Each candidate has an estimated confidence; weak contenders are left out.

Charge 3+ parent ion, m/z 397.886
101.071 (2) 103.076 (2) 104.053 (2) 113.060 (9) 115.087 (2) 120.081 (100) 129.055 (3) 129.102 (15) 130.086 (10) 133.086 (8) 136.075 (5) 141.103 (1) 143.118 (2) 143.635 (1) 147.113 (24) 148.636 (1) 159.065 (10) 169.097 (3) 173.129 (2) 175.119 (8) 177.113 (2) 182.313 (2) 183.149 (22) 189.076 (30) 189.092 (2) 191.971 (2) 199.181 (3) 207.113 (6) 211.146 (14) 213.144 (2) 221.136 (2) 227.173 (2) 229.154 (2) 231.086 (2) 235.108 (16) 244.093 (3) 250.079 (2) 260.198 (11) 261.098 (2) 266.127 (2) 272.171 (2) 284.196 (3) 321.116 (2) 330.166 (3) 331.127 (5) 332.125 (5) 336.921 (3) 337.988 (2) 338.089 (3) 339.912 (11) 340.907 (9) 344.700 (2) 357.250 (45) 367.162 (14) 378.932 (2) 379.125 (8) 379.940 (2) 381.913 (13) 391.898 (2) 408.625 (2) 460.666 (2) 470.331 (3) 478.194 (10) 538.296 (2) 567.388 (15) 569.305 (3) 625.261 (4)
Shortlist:
- FSDQFPLPLK 99%
Mods: none; Elemental formula: C58H86N12O15; Theoretical neutral mass: 1190.6336 Da; Matched intensity: 61%; Backbone bonds with an ion: 7 of 9; Protein match: Transportin-1 (TNPO1, Q92973); Taxon: Homo sapiens; Precursor neutral mass: 1190.636 Da; Residues whose order the peaks leave open: F1-S2, D3-Q4
Marked peaks: 101.071 -> immonium Q; 120.081 -> immonium F; 129.102 -> y1-H2O; 130.086 -> y1-NH3; 147.113 -> y1; 183.149 -> internal PL-CO; 207.113 -> a2; 211.146 -> internal PL; 235.108 -> b2; 244.093 -> internal DQ; 260.198 -> y2; 284.196 -> y5 2+; 331.127 -> internal SDQ; 332.125 -> b3-H2O; 357.250 -> y3; 470.331 -> y4; 478.194 -> b4; 567.388 -> y5; 625.261 -> b5

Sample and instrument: The sample was sourced from Homo sapiens. Recorded for this sample: material: colorectal tissue, microdissected cells (FFPE); clinical group: normal mucosa. Enzyme used for proteolysis: trypsin. The peptide ions were fragmented by HCD.